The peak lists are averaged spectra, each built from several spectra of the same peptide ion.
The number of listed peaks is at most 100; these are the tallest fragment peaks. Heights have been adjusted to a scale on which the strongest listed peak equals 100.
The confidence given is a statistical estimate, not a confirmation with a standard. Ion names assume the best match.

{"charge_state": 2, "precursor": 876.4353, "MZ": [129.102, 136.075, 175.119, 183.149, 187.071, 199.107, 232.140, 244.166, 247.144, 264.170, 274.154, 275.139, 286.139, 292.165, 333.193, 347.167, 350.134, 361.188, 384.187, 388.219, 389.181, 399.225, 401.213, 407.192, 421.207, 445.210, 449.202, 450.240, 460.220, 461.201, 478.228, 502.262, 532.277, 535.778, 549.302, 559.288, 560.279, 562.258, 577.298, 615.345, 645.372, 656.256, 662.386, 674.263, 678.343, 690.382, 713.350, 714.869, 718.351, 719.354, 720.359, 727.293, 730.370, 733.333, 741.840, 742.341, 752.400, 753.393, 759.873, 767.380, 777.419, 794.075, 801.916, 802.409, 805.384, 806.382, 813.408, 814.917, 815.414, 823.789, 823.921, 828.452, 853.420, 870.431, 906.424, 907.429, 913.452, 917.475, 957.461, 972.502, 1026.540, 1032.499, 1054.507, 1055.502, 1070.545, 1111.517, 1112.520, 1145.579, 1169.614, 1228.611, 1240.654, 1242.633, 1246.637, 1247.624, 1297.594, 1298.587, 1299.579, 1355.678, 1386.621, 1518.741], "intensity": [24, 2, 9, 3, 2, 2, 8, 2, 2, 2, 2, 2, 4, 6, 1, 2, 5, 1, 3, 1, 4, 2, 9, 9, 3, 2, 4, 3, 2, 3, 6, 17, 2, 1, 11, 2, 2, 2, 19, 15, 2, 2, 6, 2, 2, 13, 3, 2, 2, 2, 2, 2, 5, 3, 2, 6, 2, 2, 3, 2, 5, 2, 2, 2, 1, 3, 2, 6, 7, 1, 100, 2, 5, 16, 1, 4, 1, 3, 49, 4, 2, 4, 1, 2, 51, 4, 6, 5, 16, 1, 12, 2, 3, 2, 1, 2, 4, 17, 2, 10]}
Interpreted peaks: 136.075 (immonium Y) | 175.119 (y1) | 264.170 (a2) | 274.154 (b2-H2O) | 275.139 (b2-NH3) | 286.139 (int DAV) | 292.165 (b2) | 350.134 (int YDA) | 384.187 (y3-NH3) | 389.181 (b3-H2O) | 399.225 (int DAVI) | 401.213 (y3) | 407.192 (b3) | 449.202 (int YDAV) | 450.240 (a4) | 460.220 (b4-H2O) | 461.201 (b4-NH3) | 478.228 (b4) | 502.262 (y4) | 549.302 (a5) | 559.288 (b5-H2O) | 577.298 (b5) | 615.345 (y5) | 662.386 (a6) | 690.382 (b6) | 713.350 (y6-NH3) | 730.370 (y6) | 777.419 (b7)
First choice: KYDAVISGM[Carbamidomethyl]DITPER
Reliability: 99%
Intensity explained: 27%
Protein match: ABC transporter arginine-binding protein 1 (artJ, P30860)
Position in protein: 80-94

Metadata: The sample was taken from Escherichia coli. Fragmentation mode: HCD.